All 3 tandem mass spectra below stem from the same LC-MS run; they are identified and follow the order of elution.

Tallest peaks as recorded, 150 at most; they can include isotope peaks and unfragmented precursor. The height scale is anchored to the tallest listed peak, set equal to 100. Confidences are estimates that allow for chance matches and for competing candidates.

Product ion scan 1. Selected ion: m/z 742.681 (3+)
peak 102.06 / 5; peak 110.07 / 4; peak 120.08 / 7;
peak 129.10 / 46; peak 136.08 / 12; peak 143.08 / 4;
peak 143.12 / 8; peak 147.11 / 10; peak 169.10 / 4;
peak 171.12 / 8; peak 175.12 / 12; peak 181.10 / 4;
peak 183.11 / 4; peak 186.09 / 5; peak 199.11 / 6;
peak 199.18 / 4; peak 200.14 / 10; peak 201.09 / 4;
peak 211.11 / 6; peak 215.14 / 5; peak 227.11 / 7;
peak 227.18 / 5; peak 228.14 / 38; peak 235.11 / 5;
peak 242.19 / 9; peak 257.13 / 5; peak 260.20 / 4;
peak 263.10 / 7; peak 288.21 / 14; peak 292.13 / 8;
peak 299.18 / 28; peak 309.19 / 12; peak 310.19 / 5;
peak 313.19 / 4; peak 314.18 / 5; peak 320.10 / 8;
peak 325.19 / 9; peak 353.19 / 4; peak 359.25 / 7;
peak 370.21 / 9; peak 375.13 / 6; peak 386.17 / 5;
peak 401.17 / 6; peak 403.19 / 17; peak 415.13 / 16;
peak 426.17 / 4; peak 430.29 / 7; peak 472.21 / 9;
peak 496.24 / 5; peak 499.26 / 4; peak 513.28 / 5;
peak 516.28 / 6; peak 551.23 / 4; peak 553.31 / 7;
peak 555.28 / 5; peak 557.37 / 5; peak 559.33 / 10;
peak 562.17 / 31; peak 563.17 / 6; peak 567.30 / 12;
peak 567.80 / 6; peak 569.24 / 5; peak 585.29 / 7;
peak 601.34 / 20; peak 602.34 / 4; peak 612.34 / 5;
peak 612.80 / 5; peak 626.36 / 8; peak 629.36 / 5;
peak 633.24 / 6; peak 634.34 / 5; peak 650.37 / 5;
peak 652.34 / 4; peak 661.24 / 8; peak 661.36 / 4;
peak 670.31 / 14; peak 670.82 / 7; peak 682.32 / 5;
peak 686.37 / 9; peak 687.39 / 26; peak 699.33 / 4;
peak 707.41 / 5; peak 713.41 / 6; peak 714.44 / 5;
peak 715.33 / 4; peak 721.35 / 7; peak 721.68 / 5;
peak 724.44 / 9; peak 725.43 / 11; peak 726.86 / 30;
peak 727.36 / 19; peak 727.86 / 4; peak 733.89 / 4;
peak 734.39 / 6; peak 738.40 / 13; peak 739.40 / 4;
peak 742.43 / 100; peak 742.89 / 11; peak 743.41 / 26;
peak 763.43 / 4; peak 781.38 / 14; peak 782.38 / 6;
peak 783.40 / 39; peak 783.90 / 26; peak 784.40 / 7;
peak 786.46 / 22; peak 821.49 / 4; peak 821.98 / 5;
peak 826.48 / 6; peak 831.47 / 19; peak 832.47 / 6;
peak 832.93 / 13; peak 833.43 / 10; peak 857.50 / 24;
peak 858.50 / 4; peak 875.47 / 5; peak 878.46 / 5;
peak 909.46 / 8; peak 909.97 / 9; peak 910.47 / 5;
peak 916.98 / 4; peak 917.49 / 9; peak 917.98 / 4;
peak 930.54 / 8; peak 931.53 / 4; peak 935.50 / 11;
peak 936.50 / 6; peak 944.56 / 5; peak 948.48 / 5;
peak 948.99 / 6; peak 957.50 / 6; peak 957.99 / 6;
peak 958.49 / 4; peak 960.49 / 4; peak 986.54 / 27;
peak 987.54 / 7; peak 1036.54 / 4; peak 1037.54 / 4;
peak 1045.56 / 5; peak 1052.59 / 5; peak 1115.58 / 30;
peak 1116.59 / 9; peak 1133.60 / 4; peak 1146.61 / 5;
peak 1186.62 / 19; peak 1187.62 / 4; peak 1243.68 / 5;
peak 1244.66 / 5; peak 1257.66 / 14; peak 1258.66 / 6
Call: (-17.03)-QMGDM(+15.99)VIIDDYAHHPSEIR (95%)
Bond coverage: 11 of 18; Species: Carnobacterium divergens; Precursor neutral mass: 2225.021 Da; Order not fixed by the main ion series: Q1-D4, Y11-H13, P15-E17
Peaks accounted for:
102.06 immonium E
110.07 immonium H
136.08 immonium Y
175.12 y1
288.21 y2
320.10 GDM(+15.99) internal
415.13 b4
555.28 y9 2+
562.17 b5
601.34 y5
612.80 y10 2+
661.24 b6
670.31 y11 2+
670.82 y11 2+ isotope
721.35 p-CH4SO 3+
721.68 p-CH4SO 3+ isotope
726.86 y12 2+
727.36 y12 2+ isotope
727.86 y12 2+ 2nd isotope
738.40 y6
739.40 y6 isotope
783.40 y13 2+
783.90 y13 2+ isotope
784.40 y13 2+ 2nd isotope
832.93 y14 2+
833.43 y14 2+ isotope
Likely interfering peptide: LNAAEEAVQEAAIR (2+, m/z 742.90): b2 228.14, b3 299.18, y3 359.25, b4 370.21, b5 499.26, y5 559.33, y6 687.39, y7 786.46, y8 857.50, y9 986.54, y10 1115.58, y11 1186.62, y12 1257.66

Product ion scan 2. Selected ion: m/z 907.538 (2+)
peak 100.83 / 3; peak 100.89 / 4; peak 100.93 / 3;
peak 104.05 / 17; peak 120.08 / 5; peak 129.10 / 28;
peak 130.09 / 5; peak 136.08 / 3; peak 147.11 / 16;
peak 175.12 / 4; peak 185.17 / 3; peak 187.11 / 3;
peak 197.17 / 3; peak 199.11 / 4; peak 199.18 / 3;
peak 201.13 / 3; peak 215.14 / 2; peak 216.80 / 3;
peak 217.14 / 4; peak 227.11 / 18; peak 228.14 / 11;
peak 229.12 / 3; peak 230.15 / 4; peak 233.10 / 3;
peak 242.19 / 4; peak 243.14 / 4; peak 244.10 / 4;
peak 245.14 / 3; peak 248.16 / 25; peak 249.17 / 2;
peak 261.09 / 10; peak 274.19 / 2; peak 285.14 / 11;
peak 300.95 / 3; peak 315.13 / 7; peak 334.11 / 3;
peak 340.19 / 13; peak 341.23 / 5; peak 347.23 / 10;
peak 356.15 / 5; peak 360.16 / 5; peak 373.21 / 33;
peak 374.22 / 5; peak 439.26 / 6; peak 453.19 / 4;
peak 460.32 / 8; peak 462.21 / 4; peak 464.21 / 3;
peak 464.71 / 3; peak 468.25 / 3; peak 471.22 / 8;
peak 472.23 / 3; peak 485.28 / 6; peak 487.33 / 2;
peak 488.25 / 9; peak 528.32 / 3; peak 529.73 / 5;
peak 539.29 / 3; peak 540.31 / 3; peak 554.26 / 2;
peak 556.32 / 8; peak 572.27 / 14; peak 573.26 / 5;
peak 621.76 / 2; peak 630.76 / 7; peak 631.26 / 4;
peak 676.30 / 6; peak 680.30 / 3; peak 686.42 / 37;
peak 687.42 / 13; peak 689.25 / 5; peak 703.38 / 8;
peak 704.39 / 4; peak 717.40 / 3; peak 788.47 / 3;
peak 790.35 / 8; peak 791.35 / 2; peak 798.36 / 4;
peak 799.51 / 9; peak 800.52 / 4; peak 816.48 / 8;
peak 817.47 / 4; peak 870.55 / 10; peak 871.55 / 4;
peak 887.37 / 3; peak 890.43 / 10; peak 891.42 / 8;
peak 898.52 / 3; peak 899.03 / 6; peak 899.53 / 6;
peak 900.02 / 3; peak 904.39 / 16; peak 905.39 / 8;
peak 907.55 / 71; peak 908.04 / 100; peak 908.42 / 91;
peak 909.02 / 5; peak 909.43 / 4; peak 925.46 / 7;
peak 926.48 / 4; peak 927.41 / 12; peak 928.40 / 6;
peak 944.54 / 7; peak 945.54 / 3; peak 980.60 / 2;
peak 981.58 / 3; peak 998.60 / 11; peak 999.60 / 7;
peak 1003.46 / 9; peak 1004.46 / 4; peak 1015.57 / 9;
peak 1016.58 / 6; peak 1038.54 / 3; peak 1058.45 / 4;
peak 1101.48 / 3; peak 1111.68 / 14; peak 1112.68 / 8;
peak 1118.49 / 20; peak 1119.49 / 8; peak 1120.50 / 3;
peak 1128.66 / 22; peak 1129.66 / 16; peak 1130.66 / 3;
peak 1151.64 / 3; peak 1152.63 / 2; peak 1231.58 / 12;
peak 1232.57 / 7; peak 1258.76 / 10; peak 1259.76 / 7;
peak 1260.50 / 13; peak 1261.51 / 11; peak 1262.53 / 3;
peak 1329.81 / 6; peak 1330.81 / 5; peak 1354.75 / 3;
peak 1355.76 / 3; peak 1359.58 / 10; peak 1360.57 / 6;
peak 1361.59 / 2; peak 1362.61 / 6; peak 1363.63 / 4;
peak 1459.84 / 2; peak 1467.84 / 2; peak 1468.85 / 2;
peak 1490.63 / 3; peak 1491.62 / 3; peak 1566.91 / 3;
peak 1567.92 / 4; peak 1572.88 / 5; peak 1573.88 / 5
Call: KINEAFLQALPELVTK (99%)
Bond coverage: 12 of 15; Species: Carnobacterium divergens; Precursor neutral mass: 1813.061 Da; Order not fixed by the main ion series: K1-I2, N3-E4, P11-E12
Peaks accounted for:
120.08 immonium F
129.10 y1-H2O
130.09 y1-NH3
147.11 y1
230.15 y2-H2O
242.19 b2
248.16 y2
249.17 y2 isotope
315.13 NEA internal
340.19 LPE internal
347.23 y3
439.26 PELV internal
460.32 y4
462.21 NEAF internal
468.25 b4-NH3
485.28 b4
528.32 a5
539.29 b5-NH3
556.32 b5
686.42 y6
687.42 y6 isotope
703.38 b6
704.39 b6 isotope
788.47 a7
799.51 y7
816.48 b7
817.47 b7 isotope
870.55 y8
871.55 y8 isotope
899.03 p-NH3 2+
899.53 p-NH3 2+ isotope
944.54 b8
980.60 y9-H2O
981.58 y9-NH3
998.60 y9
999.60 y9 isotope
1015.57 b9
1016.58 b9 isotope
1111.68 y10
1112.68 y10 isotope
1128.66 b10
1129.66 b10 isotope
1130.66 b10 2nd isotope
1258.76 y11
1259.76 y11 isotope
1329.81 y12
1330.81 y12 isotope
1354.75 b12
1355.76 b12 isotope
1467.84 b13
1468.85 b13 isotope
1566.91 b14
1567.92 b14 isotope
1572.88 y14
1573.88 y14 isotope
Likely interfering peptide: FHWTPEEMSDVMLDVNNGMDPEK (3+, m/z 907.74): b2 285.14, y3 373.21, b3 471.22, b4 572.27, y7 790.35, y8 904.39, y9 1003.46, b8 1058.45, y10 1118.49, y11 1231.58, y12 1362.61, b12 1490.63

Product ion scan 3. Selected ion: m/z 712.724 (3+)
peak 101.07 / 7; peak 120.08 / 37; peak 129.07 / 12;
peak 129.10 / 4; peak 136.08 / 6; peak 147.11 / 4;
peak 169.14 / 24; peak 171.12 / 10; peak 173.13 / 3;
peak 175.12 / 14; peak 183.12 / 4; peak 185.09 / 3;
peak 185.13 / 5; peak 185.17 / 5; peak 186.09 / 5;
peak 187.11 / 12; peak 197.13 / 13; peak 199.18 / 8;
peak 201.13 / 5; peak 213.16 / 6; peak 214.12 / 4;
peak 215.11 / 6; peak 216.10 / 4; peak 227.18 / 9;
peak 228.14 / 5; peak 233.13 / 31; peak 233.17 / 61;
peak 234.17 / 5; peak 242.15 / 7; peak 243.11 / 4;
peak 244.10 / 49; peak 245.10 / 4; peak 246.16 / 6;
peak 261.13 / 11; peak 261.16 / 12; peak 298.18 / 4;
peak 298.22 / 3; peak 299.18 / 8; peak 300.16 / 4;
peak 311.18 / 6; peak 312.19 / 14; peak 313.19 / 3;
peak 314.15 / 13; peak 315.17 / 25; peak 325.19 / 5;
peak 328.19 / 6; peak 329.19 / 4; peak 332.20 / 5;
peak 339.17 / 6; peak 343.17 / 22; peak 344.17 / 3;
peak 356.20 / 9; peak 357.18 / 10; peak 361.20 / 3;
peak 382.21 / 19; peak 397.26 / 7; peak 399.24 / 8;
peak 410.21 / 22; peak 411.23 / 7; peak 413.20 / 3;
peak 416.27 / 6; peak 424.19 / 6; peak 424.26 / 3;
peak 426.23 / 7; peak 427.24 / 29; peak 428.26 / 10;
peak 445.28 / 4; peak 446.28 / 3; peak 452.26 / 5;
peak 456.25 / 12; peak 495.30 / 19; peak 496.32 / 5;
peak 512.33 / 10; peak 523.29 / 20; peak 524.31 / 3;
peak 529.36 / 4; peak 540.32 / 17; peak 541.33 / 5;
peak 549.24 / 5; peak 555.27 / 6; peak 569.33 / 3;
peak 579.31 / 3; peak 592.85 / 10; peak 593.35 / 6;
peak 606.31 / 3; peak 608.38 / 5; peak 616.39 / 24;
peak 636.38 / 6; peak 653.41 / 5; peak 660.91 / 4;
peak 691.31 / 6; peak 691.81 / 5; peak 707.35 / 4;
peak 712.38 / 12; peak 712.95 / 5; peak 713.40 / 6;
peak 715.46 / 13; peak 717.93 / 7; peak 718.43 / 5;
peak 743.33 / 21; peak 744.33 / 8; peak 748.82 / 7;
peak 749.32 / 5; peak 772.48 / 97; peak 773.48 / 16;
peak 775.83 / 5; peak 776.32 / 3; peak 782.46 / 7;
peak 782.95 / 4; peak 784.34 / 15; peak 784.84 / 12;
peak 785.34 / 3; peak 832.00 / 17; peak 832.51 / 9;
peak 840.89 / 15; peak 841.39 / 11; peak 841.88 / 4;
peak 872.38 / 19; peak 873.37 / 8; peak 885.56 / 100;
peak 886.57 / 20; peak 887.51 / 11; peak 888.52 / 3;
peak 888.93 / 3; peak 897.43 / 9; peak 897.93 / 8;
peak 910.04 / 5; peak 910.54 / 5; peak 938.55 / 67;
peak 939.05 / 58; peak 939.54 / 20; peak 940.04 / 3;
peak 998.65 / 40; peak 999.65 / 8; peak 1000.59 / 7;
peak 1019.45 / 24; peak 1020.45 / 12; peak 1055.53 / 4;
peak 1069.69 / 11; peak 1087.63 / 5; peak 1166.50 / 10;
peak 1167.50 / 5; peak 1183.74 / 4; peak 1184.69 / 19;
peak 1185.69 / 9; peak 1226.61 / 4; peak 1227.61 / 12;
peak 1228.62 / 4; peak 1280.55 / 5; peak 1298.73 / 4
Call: M(+15.99)IYTVTLNPSIDYIVHLK (90%)
Bond coverage: 11 of 17; Species: Carnobacterium divergens; Precursor neutral mass: 2135.150 Da; Order not fixed by the main ion series: M1-I2, T4-L7, Y13-I14, H16-L17
Peaks accounted for:
129.10 y1-H2O
136.08 immonium Y
147.11 y1
197.13 b2-CH4SO
233.13 a2
261.13 b2
397.26 y3
424.19 b3
496.32 y4
592.85 y10 2+
593.35 y10 2+ isotope
606.31 b5-H2O
707.35 b6-H2O
772.48 y6
773.48 y6 isotope
887.51 y7
888.52 y7 isotope
1000.59 y8
1087.63 y9
1184.69 y10
1185.69 y10 isotope
1298.73 y11
Likely interfering peptide: LGANAILGVSIAVAR (2+, m/z 712.94): b2 171.12, y1 175.12, b3 242.15, y2 246.16, b4 356.20, y4 416.27, b5 427.24, b6 540.32, y6 616.39, b7 653.41, y7 715.46, y9 885.56, y10 998.65, y11 1069.69, y12 1183.74

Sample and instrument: Cleavage enzyme: trypsin. These are HCD spectra acquired on Q Exactive HF-X.